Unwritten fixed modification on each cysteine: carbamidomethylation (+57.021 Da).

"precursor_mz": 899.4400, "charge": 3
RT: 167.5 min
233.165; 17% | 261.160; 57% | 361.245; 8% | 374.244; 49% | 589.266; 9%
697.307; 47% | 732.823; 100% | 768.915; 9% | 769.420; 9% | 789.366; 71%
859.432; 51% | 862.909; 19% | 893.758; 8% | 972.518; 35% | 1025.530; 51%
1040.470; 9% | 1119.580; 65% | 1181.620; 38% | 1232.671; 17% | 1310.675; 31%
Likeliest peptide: AGQNRTPEGEHSEALFLTSSYVFR
Match probability: 0.90
Also possible: none found
PTMs: none | Elemental formula: C118H178N34O39 | Calculated mass: 2695.2990 Da | Precursor error: -0.3 ppm | Cleavages seen: 7 of 23 | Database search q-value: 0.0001 | Taxon: Pseudomonas putida | Precursor neutral mass: 2695.298 Da | Order not fixed by the main ion series: A1-E10, S12-E13, T18-R24
Ions assigned: b11²⁺ 589.27; b13²⁺ 697.31; b14²⁺ 732.82; b15²⁺ 789.37; y7 859.43; b16²⁺ 862.91; precursor-NH3³⁺ 893.76; y8 972.52; b10 1040.47; y9 1119.58; y10 1232.67
Likely interfering peptide: FLLLEGVHQNAVDTLK/2 at m/z 899.00, with b2 261.16; y3 361.25; b3 374.24; y9 1025.53; y11 1181.62; y12 1310.68

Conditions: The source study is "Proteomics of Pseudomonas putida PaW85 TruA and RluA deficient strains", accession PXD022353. The sample was sourced from Pseudomonas putida KT2440. The sample: strain: PaW85 (KT2440 isogenic); material: whole cells; genotype: truA deletion; medium: M9 glucose + casamino acids; time: mid-log phase. Protease for the digest: trypsin. Mass spectrometer used: LTQ Orbitrap XL.